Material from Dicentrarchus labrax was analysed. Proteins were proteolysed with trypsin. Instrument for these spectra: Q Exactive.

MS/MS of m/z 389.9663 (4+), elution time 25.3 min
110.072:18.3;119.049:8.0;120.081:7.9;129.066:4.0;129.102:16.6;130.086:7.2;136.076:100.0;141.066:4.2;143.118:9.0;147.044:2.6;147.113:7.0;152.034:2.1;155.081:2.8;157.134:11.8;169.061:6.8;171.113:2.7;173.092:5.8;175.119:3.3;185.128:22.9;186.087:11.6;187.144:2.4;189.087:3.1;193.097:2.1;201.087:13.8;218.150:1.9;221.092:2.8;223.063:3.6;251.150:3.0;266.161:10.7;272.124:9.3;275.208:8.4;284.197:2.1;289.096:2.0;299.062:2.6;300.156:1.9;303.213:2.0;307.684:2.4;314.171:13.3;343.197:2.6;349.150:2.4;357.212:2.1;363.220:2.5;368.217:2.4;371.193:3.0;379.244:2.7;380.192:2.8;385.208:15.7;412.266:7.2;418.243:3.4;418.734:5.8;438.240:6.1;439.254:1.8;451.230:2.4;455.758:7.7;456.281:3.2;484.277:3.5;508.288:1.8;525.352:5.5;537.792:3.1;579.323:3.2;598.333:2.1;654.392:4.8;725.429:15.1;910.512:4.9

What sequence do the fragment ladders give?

A neutral mass of 1555.836 Da follows from the precursor at m/z 389.9663 with charge 4+.

y series read C-terminus first; origin at water plus a proton (19.018):
y1 147.113: +128.095 = K
y2 275.208: +128.095 = K
y3 412.266: +137.058 = H
y4 525.352: +113.086 = L/I
y5 654.392: +129.040 = E
y6 725.429: +71.037 = A
y8 910.512: +185.083 = a gap (could be A + N, or G + Q, in either order)
Whole peptide (MH+) minus the last y ion: 646.33 = a gap, left open

b ions, from the N-terminus, starting at a proton (1.007):
b2 185.128: +184.121 = a gap (could be A + L/I, in either order)
b3 314.171: +129.043 = E
b4 385.208: +71.037 = A
b5 484.277: +99.069 = V

The complement of y 910.512 lies 163.06 from b 484.277: Y

Reading, N- to C-terminus: (184.121 Da)EAVY(185.083 Da)AELHKK (unresolved stretches are given as masses). L stands for leucine or isoleucine, which have the same mass.

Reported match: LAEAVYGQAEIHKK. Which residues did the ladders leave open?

LA weighs 184.121, for the gap of 184.121.
GQ weighs 185.080, for the gap of 185.083.
Peptide mass: 1555.836 Da (calculated).

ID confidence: 0.99
Explained peaks: {"y1": 147.11, "y2": 275.21, "y3": 412.27, "y4": 525.35, "y5": 654.39, "y6": 725.43, "y6^2": 363.22, "y8": 910.51, "y8^2": 455.76, "b2": 185.13, "b3": 314.17, "b4": 385.21, "b5": 484.28, "y1-18": 129.10, "y1-17": 130.09, "y7-18^2": 418.24, "y7-17^2": 418.73, "a2": 157.13, "a4": 357.21, "a5": 456.28, "int(AV-28)": 143.12, "int(AV)": 171.11, "int(AE-28)": 173.09, "int(GQ)": 186.09, "int(YG-28)": 193.10, "int(AE)": 201.09, "int(YG)": 221.09, "int(IH)": 251.15, "int(HK)": 266.16, "int(AEA)": 272.12, "int(EAV)": 300.16, "int(YGQ)": 349.15, "int(AEAV)": 371.19, "int(IHK)": 379.24, "int(EIH)": 380.19, "int(AEIH)": 451.23, "int(EIHK)": 508.29, "H immonium": 110.07, "Y immonium": 136.08}